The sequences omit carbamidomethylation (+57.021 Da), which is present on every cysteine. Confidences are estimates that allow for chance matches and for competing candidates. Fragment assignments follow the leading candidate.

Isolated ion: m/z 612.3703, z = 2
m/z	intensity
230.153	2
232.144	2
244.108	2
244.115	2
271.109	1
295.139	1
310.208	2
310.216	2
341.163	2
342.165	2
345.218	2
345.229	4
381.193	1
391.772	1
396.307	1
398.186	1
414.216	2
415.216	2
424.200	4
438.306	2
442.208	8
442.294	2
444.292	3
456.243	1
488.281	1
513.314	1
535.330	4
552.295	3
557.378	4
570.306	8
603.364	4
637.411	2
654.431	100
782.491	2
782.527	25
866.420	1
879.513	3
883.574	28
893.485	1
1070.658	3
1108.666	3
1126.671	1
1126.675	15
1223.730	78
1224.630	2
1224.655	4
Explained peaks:
y2: 232.144
internal GW: 244.108
internal PIV: 310.216
b3: 341.163
y3: 345.229
y7++: 391.772
a4: 414.216
b4-H2O: 424.200
internal KPIV: 438.306
b4: 442.208
y8++: 442.294
y4: 444.292
b9-NH3++: 488.281
y9++: 535.330
b5-H2O: 552.295
y5: 557.378
b5: 570.306
parent-H2O++: 603.364
y6-NH3: 637.411
y6: 654.431
y7: 782.527
b8: 879.513
y8: 883.574
y10-H2O: 1108.666
y10: 1126.675
parent: 1223.730
Interpretation: PGWTKPIVIGR
Est. probability: 99%
Other contenders: nothing close
PTMs: none
Elemental formula: C58H94N16O13
Precursor mass error: +6.1 ppm
Intensity explained: 90%
Precursor neutral mass: 1222.726 Da

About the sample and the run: Peptides were produced with trypsin as the protease. Acquisition instrument: timsTOF Pro.